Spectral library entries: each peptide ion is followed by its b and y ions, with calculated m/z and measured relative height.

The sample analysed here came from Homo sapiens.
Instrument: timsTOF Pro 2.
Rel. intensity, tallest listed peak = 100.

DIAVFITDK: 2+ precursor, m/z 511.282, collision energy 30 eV
- 793.445|78.0 (y7)
- 760.424|47.5 (b7)
- 722.408|22.0 (y6)
- 659.376|50.8 (b6)
- 623.340|100.0 (y5)
- 546.292|52.5 (b5)
- 476.271|44.1 (y4)
- 363.187|55.9 (y3)
- 300.155|40.7 (b3)
- 262.140|40.7 (y2)
- 229.118|16.9 (b2)

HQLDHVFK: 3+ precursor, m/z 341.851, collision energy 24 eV
- 758.420|21.6 (y6)
- 631.295|100.0 (b5)
- 530.309|21.6 (y4)
- 494.236|49.6 (b4)
- 393.250|21.6 (y3)
- 379.209|22.5 (b3)
- 316.151|20.7 (b5++)
- 294.181|80.2 (y2)
- 266.125|53.2 (b2)

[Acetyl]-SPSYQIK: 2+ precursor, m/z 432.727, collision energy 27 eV
- 735.404|14.4 (y6)
- 638.351|100.0 (y5)
- 605.257|79.4 (b5)
- 551.319|26.7 (y4)
- 477.198|41.1 (b4)
- 388.255|29.4 (y3)
- 314.135|16.4 (b3)
- 260.197|28.1 (y2)
- 227.103|17.1 (b2)

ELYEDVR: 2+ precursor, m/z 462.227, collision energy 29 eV
- 794.404|22.2 (y6)
- 681.320|100.0 (y5)
- 518.257|87.1 (y4)
- 389.214|58.6 (y3)
- 274.187|80.9 (y2)
- 243.134|24.7 (b2)

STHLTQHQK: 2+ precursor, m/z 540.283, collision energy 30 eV
- 933.454|6.6 (b8)
- 891.480|6.0 (y7)
- 805.395|6.6 (b7)
- 754.421|59.6 (y6)
- 668.336|17.5 (b6)
- 641.337|62.1 (y5)
- 540.289|49.4 (y4)
- 540.278|100.0 (b5)
- 439.230|19.3 (b4)
- 412.230|51.2 (y3)
- 326.146|42.8 (b3)
- 275.171|50.6 (y2)